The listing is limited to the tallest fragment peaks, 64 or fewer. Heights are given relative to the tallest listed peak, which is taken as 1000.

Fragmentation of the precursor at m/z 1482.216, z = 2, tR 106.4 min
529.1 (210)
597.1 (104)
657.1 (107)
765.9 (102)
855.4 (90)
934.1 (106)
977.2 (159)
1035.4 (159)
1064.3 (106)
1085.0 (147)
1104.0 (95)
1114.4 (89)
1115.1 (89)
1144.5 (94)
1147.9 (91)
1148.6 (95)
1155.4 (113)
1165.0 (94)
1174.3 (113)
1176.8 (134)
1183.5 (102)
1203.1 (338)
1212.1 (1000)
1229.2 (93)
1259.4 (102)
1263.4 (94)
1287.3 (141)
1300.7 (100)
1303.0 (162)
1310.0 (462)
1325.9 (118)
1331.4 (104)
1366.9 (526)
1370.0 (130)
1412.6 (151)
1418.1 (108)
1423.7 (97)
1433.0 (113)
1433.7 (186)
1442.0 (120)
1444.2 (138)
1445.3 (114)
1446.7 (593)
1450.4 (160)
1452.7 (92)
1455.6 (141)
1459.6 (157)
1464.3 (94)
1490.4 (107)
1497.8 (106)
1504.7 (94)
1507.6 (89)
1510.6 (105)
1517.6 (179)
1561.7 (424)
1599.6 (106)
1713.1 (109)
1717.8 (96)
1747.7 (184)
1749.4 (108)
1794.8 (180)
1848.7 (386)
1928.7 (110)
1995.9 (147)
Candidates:
1. MVNPVPQTTFTGEN(deam)GLQLTYNGAPMPGK	very likely, 90%
Modified residues: deamidation on N14; Theoretical neutral mass: 2962.4205 Da; Intensity explained: 48%; Cleavages seen: 13 of 27; Neutral mass: 2962.417 Da
Peaks accounted for: 529.1 = y5; 657.1 = y7; 934.1 = y9; 1035.4 = y10; 1148.6 = y11; 1203.1 = y23-H2O^2; 1212.1 = y23^2; 1310.0 = y25^2; 1366.9 = y26^2; 1446.7 = y14; 1517.6 = b14; 1561.7 = y15; 1747.7 = y17; 1848.7 = y18; 1928.7 = b18; 1995.9 = y19

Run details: Cleavage enzyme: trypsin. MS instrument: Orbitrap Fusion Lumos | fragmentation: CID. Fragments were measured at unit resolution, so match them within 0.5 m/z.